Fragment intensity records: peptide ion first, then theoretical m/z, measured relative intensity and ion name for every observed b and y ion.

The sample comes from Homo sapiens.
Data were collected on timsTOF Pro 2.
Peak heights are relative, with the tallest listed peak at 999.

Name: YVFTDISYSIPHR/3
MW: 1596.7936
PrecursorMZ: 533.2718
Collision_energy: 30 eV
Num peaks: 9
409.231 656 y(3)
511.255 427 b(4)
609.347 381 y(5)
626.282 145 b(5)
668.338 946 y(11)(2+)
772.410 999 y(6)
859.442 694 y(7)
972.526 579 y(8)
1087.553 328 y(9)

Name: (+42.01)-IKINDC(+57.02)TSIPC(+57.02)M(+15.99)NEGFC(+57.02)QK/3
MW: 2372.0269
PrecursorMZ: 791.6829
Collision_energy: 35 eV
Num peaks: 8
441.692 75 y(7)(2+)
487.734 999 b(8)(2+)
544.276 858 b(9)(2+)
592.803 741 b(10)(2+)
794.334 158 y(13)(2+)
896.389 733 b(15)(2+)
969.923 816 b(16)(2+)
1087.545 75 b(9)

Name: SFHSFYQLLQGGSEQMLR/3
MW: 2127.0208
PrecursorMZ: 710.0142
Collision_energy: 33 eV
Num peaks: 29
288.203 672 y(2)
372.167 213 b(3)
419.243 374 y(3)
449.198 595 b(7)(2+)
459.199 272 b(4)
503.243 531 y(9)(2+)
505.740 455 b(8)(2+)
547.302 293 y(4)
562.282 515 b(9)(2+)
606.267 145 b(5)
616.327 310 y(11)(2+)
626.311 408 b(10)(2+)
654.822 463 b(11)(2+)
676.345 306 y(5)
683.333 332 b(12)(2+)
726.849 234 b(13)(2+)
763.377 293 y(6)
769.330 247 b(6)
820.398 191 y(7)
855.400 336 b(15)(2+)
877.420 655 y(8)
897.389 999 b(7)
1005.478 540 y(9)
1010.473 310 b(8)
1118.562 544 y(10)
1123.557 510 b(9)
1251.616 213 b(10)
1365.659 204 b(12)
1452.691 383 b(13)

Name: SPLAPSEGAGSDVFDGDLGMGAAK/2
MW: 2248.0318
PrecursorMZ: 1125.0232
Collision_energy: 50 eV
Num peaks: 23
298.176 441 b(3)
369.213 999 b(4)
466.266 340 b(5)
534.270 260 y(6)
553.298 468 b(6)
647.354 404 y(7)
682.341 319 b(7)
739.362 404 b(8)
762.381 510 y(8)
810.399 632 b(9)
819.403 414 y(9)
867.421 244 b(10)
934.430 197 y(10)
954.453 367 b(11)
1069.480 399 b(12)
1081.498 473 y(11)
1168.548 186 b(13)
1180.567 600 y(12)
1295.594 393 y(13)
1382.626 313 y(14)
1430.643 414 b(15)
1439.647 324 y(15)
1567.706 276 y(17)

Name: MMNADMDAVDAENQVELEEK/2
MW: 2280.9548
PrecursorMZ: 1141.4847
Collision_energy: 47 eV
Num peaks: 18
377.131 566 b(3)
405.198 426 y(3)
448.168 999 b(4)
518.282 412 y(4)
563.195 391 b(5)
647.325 147 y(5)
694.236 629 b(6)
746.393 496 y(6)
809.263 63 b(7)
880.300 384 b(8)
979.368 307 b(9)
988.495 224 y(8)
1094.395 768 b(10)
1117.537 168 y(9)
1188.574 426 y(10)
1294.475 321 b(12)
1303.601 272 y(11)
1402.670 300 y(12)

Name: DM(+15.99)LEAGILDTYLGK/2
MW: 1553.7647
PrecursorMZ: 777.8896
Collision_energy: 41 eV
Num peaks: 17
263.070 473 b(2)
317.218 424 y(3)
376.154 280 b(3)
480.282 340 y(4)
505.196 443 b(4)
576.233 284 b(5)
581.329 382 y(5)
633.255 288 b(6)
696.356 340 y(6)
746.339 397 b(7)
809.440 454 y(7)
859.423 295 b(8)
922.524 276 y(8)
979.546 999 y(9)
1050.583 450 y(10)
1179.626 412 y(11)
1292.710 431 y(12)

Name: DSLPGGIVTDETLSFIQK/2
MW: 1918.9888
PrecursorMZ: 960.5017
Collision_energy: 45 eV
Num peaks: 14
316.150 634 b(3)
388.255 358 y(3)
527.246 291 b(6)
535.324 97 y(4)
622.356 783 y(5)
640.330 999 b(7)
735.440 343 y(6)
739.398 462 b(8)
955.473 768 b(10)
965.530 365 y(8)
1080.557 611 y(9)
1181.605 358 y(10)
1280.673 373 y(11)
1604.853 388 y(15)

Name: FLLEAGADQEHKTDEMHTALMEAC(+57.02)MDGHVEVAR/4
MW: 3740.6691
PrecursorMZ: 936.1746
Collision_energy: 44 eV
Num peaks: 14
374.244 659 b(3)
441.725 85 y(8)(2+)
503.286 471 b(4)
573.336 999 y(5)
574.324 622 b(5)
622.779 923 y(11)(2+)
631.345 669 b(6)
687.300 622 y(12)(2+)
710.394 631 y(6)
767.416 877 y(7)
882.443 726 y(8)
1266.061 999 y(22)(2+)
1334.590 452 y(23)(2+)
1373.594 386 y(12)

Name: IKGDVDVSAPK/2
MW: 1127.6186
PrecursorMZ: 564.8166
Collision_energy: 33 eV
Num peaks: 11
244.166 570 y(2)
315.203 423 y(3)
501.303 364 y(5)
616.330 201 y(6)
628.330 478 b(6)
715.398 364 y(7)
727.398 109 b(7)
830.425 49 y(8)
885.468 423 b(9)
887.447 999 y(9)
1015.542 407 y(10)

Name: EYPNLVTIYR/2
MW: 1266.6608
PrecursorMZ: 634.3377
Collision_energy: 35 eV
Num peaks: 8
293.113 999 b(2)
338.182 885 y(2)
552.314 693 y(4)
651.382 568 y(5)
764.466 760 y(6)
878.509 568 y(7)
975.562 715 y(8)
1138.625 375 y(9)

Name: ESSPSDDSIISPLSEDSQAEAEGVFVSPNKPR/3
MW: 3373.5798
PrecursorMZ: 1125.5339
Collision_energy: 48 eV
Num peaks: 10
550.814 999 y(10)(2+)
611.362 650 y(5)
698.394 747 y(6)
918.369 427 b(9)
1100.621 340 y(10)
1118.485 223 b(11)
1129.058 679 y(21)(2+)
1229.116 204 y(23)(2+)
1285.658 87 y(24)(2+)
1329.174 873 y(25)(2+)

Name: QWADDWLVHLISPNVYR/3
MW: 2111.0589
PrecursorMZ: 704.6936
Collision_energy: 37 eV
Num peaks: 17
315.145 549 b(2)
386.182 641 b(3)
549.806 749 y(9)(2+)
576.267 475 b(9)(2+)
648.346 508 y(5)
655.883 932 y(11)(2+)
735.378 774 y(6)
806.436 391 y(13)(2+)
838.415 724 b(14)(2+)
848.462 999 y(7)
863.949 641 y(14)(2+)
899.468 633 y(15)(2+)
961.547 275 y(8)
992.507 899 y(16)(2+)
1098.605 599 y(9)
1151.527 341 b(9)
1197.674 375 y(10)